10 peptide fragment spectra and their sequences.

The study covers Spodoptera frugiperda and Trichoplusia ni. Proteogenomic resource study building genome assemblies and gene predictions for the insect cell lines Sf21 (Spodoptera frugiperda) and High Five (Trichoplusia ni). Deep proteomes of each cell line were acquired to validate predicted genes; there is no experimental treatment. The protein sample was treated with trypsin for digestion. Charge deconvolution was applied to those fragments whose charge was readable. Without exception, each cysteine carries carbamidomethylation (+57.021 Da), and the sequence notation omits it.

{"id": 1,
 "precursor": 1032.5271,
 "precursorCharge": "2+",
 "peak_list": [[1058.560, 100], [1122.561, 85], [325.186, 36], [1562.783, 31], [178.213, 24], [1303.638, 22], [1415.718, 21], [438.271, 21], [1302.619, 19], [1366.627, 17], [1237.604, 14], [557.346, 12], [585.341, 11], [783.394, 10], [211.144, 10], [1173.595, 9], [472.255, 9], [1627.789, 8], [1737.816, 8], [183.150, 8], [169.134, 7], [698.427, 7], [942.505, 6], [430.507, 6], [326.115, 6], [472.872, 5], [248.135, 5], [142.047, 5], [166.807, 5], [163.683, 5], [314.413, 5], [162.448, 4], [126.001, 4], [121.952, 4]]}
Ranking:
  LPVQFIEDPELAYVM(+15.99)QR, high
Molecular formula: C94H146N22O28S; Explained intensity: 76%; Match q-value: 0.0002; Neutral mass: 2063.040 Da
Marked peaks: [(1058.560, "y9-CH4SO"), (1122.561, "y9"), (325.186, "int(PVQ)"), (1562.783, "y13-CH4SO"), (1415.718, "y12-CH4SO"), (438.271, "b4"), (1366.627, "y11"), (1237.604, "y10"), (557.346, "a5"), (585.341, "b5"), (783.394, "y6"), (211.144, "b2"), (1173.595, "y10-CH4SO"), (472.255, "int(PVQF)"), (1737.816, "y14-NH3"), (183.150, "a2"), (698.427, "b6"), (942.505, "b8")]

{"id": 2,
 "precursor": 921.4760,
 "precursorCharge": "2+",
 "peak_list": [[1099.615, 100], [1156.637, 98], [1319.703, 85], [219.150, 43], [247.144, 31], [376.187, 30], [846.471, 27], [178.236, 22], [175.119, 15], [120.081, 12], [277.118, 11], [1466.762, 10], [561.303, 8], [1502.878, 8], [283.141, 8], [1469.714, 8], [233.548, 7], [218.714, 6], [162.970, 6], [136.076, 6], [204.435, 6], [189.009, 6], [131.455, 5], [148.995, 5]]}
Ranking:
  FVEFYGPGVTALSIADR, very high
Molecular formula: C86H128N20O25; Explained intensity: 84%; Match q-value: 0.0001; Source protein: Cytoplasmic aconitate hydratase (LOC113491646, A0A7E5V8A9); Neutral mass: 1840.937 Da
Marked peaks: [(1099.615, "y11"), (1156.637, "y12"), (1319.703, "y13"), (219.150, "a2"), (247.144, "b2"), (376.187, "b3"), (846.471, "y8"), (175.119, "y1"), (120.081, "imm F"), (277.118, "int(EF)"), (1466.762, "y14"), (561.303, "y5"), (136.076, "imm Y")]

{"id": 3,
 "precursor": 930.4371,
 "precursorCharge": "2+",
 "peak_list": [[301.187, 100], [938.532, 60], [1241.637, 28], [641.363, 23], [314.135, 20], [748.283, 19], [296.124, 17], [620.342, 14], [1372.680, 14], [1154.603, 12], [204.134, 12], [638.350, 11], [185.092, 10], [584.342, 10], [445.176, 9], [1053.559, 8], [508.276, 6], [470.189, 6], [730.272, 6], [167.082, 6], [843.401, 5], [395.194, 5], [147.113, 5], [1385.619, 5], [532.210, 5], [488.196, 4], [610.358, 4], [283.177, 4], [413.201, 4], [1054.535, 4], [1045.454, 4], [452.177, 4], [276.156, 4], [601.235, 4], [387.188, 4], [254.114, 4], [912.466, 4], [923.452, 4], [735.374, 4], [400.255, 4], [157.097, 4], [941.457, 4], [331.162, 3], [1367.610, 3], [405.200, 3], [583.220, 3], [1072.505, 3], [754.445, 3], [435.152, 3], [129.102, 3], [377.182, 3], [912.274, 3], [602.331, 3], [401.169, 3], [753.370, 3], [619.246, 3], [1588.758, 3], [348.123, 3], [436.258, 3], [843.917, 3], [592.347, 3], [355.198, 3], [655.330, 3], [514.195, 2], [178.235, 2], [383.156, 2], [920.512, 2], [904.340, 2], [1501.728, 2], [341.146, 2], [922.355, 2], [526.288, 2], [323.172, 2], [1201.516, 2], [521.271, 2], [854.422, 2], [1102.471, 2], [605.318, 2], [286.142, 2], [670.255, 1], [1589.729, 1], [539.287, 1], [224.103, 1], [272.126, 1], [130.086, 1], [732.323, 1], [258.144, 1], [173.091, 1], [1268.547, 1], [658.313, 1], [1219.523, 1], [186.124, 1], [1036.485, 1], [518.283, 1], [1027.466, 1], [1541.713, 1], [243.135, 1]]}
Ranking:
  SSPSEMSTDPSLGPSVPGK, very high
Molecular formula: C77H126N20O31S; Explained intensity: 70%; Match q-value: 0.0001; Source protein: non-specific serine/threonine protein kinase (LOC113507599, A0A7E5WZD4); Neutral mass: 1858.860 Da
Marked peaks: [(301.187, "y3"), (938.532, "y10"), (1241.637, "y13"), (641.363, "y7"), (314.135, "int(PSE)"), (296.124, "int(PSE-H2O)"), (1372.680, "y14"), (1154.603, "y12"), (204.134, "y2"), (185.092, "int(SP)"), (584.342, "y6"), (445.176, "int(PSEM)"), (1053.559, "y11"), (470.189, "b5-H2O"), (167.082, "int(SP-H2O)"), (843.401, "y17++"), (147.113, "y1"), (532.210, "int(PSEMS)"), (488.196, "b5"), (283.177, "y3-H2O"), (413.201, "int(DPSL)"), (601.235, "b6-H2O"), (254.114, "b3-H2O"), (400.255, "y4"), (157.097, "int(SP-CO)"), (754.445, "y8"), (435.152, "int(SEMS)"), (129.102, "y1-H2O"), (401.169, "int(SPSE)"), (619.246, "b6"), (1588.758, "y16"), (348.123, "int(SEM)"), (355.198, "int(PSLG)"), (920.512, "y10-H2O"), (904.340, "b9-H2O"), (1501.728, "y15"), (341.146, "b4-H2O"), (922.355, "b9"), (1201.516, "b12-H2O"), (539.287, "int(PSLGPS)"), (272.126, "b3"), (130.086, "y1-NH3"), (258.144, "int(SLG)"), (1219.523, "b12"), (186.124, "y2-H2O"), (518.283, "y11-H2O++")]

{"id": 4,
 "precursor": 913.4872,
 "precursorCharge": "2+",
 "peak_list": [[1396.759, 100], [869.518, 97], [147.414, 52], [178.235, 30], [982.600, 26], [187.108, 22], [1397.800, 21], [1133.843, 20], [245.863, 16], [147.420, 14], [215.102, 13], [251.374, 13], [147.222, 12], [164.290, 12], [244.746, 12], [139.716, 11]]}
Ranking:
  DVSQPMWIPLIAGATAR, high
Molecular formula: C82H132N22O23S; Explained intensity: 55%; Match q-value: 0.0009; Source protein: Solute carrier family 25 member 40-like isoform X1 (LOC113496961, A0A7E5VV01); Neutral mass: 1824.960 Da
Marked peaks: [(1396.759, "y13"), (869.518, "y9"), (982.600, "y10"), (187.108, "a2"), (215.102, "b2")]

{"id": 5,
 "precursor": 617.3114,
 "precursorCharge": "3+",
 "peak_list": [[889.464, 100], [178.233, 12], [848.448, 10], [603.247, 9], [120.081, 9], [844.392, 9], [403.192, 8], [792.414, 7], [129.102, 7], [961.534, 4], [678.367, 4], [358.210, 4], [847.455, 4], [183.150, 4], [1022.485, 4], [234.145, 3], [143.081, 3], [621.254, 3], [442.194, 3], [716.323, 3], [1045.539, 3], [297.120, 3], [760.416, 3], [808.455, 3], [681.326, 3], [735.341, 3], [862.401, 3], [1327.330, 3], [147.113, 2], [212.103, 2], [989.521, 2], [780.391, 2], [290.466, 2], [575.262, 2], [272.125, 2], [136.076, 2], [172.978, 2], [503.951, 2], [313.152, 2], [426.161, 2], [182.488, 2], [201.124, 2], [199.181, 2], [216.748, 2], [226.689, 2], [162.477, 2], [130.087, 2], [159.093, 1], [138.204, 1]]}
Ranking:
  M(+15.99)DSVATLAGVPNTELTSK, high
Molecular formula: C77H132N20O30S; Explained intensity: 59%; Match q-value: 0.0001; Source protein: Probable elongation factor 1-delta isoform X1 (LOC113496314, A0A7E5VSF0); Neutral mass: 1848.912 Da
Marked peaks: [(889.464, "y8"), (603.247, "b6-H2O"), (844.392, "b9-H2O"), (792.414, "y7"), (129.102, "y1-H2O"), (678.367, "y6"), (234.145, "y2"), (621.254, "b6"), (442.194, "int(PNTE)"), (716.323, "b7-H2O"), (862.401, "b9"), (147.113, "y1"), (212.103, "int(PN)"), (313.152, "int(PNT)"), (130.087, "y1-NH3"), (159.093, "y3-H2O++")]

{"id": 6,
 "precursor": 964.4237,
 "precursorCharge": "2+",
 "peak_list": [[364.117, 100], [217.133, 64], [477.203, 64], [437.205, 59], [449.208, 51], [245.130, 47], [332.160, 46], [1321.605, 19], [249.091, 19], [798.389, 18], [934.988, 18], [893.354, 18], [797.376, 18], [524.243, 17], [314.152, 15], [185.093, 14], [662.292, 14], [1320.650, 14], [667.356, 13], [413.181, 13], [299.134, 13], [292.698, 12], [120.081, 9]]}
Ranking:
  TM(+15.99)DLMPSTPNSNVSPFSS, high
Molecular formula: C80H126N20O31S2; Explained intensity: 62%; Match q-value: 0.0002; Neutral mass: 1926.833 Da
Marked peaks: [(364.117, "b3"), (477.203, "b4"), (437.205, "y4"), (449.208, "a4"), (332.160, "int(SPF)"), (249.091, "b2"), (524.243, "y5"), (314.152, "int(SPF-H2O)"), (185.093, "b2-CH4SO"), (413.181, "int(PNSN)"), (299.134, "int(PNS)"), (120.081, "imm F")]

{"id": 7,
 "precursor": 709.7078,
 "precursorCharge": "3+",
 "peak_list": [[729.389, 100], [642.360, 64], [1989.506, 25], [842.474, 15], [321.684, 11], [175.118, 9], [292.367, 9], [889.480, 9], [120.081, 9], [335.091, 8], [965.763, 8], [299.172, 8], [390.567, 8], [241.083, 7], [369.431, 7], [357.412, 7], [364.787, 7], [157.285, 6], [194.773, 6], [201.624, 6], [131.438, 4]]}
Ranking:
  LGQLLSLQDDAMISPELQR, high
Molecular formula: C91H155N25O31S; Explained intensity: 62%; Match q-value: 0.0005; Source protein: Atypical kinase COQ8B, mitochondrial-like (LOC113500061, A0A7E5W7P9); Neutral mass: 2126.102 Da
Marked peaks: [(729.389, "y6"), (642.360, "y5"), (842.474, "y7"), (321.684, "y5++"), (175.118, "y1"), (299.172, "b3")]

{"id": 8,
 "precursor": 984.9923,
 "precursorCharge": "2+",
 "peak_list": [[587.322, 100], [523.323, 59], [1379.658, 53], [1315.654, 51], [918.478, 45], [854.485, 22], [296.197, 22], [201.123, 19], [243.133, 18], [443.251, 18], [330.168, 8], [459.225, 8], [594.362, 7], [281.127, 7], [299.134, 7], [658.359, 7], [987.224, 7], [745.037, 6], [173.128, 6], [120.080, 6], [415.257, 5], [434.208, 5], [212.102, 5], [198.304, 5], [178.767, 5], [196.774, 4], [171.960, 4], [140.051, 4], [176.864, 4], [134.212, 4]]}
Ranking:
  LSLEFPNSYPYAPPM(+15.99)VK, high
Molecular formula: C93H137N19O26S; Explained intensity: 75%; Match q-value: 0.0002; Neutral mass: 1967.970 Da
Marked peaks: [(587.322, "y5"), (523.323, "y5-CH4SO"), (1379.658, "y12"), (918.478, "y8"), (296.197, "b3-H2O"), (201.123, "b2"), (243.133, "int(LE)"), (443.251, "b4"), (330.168, "int(SLE)"), (594.362, "y6-CH4SO"), (281.127, "int(PNS-H2O)"), (299.134, "int(PNS)"), (658.359, "y6"), (173.128, "a2"), (120.080, "imm F"), (415.257, "a4"), (212.102, "int(PN)")]

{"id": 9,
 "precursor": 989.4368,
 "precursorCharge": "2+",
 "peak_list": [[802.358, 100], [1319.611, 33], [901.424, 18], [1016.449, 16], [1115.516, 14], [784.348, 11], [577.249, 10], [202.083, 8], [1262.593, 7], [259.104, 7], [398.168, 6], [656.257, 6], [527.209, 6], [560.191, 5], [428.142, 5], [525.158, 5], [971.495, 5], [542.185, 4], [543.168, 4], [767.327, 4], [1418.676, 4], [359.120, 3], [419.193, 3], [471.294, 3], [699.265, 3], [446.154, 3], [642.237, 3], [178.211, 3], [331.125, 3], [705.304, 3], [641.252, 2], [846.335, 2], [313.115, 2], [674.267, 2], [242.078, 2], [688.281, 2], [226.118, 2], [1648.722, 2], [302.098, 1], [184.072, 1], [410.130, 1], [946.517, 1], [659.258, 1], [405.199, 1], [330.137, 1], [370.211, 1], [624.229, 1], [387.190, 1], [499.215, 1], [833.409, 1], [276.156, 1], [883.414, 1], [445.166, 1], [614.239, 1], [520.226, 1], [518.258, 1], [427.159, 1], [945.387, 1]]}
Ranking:
  NSGADDVGFVDVPQGDEEK, very high
Molecular formula: C82H124N22O35; Explained intensity: 88%; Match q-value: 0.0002; Source protein: Cathepsin L-like (LOC113506377, A0A7E5WWZ6); Neutral mass: 1976.859 Da
Marked peaks: [(802.358, "y7"), (1319.611, "y12"), (901.424, "y8"), (1016.449, "y9"), (1115.516, "y10"), (784.348, "y7-H2O"), (577.249, "y5"), (202.083, "b2"), (1262.593, "y11"), (259.104, "b3"), (398.168, "int(PQGD)"), (527.209, "int(PQGDE)"), (560.191, "b6"), (428.142, "b5-NH3"), (542.185, "b6-H2O"), (543.168, "b6-NH3"), (1418.676, "y13"), (359.120, "int(GADD)"), (419.193, "int(DVGF)"), (699.265, "b8-NH3"), (642.237, "b7-NH3"), (331.125, "int(SGAD)"), (705.304, "y6"), (641.252, "b7-H2O"), (846.335, "b9-NH3"), (313.115, "b4-NH3"), (242.078, "b3-NH3"), (688.281, "y6-NH3"), (226.118, "int(PQ)"), (1648.722, "y15"), (302.098, "int(ADD)"), (184.072, "b2-H2O"), (659.258, "b7"), (405.199, "y3"), (330.137, "b4"), (387.190, "y3-H2O"), (276.156, "y2"), (883.414, "y8-H2O"), (445.166, "b5"), (520.226, "y4"), (427.159, "b5-H2O"), (945.387, "b10-NH3")]

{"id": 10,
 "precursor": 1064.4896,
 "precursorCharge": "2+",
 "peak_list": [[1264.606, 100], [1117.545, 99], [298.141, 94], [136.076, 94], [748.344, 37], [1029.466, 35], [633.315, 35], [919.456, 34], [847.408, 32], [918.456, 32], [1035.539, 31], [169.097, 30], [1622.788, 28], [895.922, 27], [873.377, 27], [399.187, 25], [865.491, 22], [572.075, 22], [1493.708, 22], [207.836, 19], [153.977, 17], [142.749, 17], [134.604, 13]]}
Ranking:
  SSYPAETQFAQAVDEEDIK, high
Molecular formula: C92H138N22O36; Explained intensity: 81%; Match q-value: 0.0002; Neutral mass: 2126.965 Da
Marked peaks: [(1264.606, "y11"), (1117.545, "y10"), (298.141, "int(PAE)"), (136.076, "imm Y"), (748.344, "y6"), (1029.466, "y9-NH3"), (633.315, "y5"), (919.456, "y8 iso1"), (847.408, "y7"), (918.456, "y8"), (169.097, "int(PA)"), (1622.788, "y14"), (895.922, "y16++"), (399.187, "int(PAET)"), (1493.708, "y13")]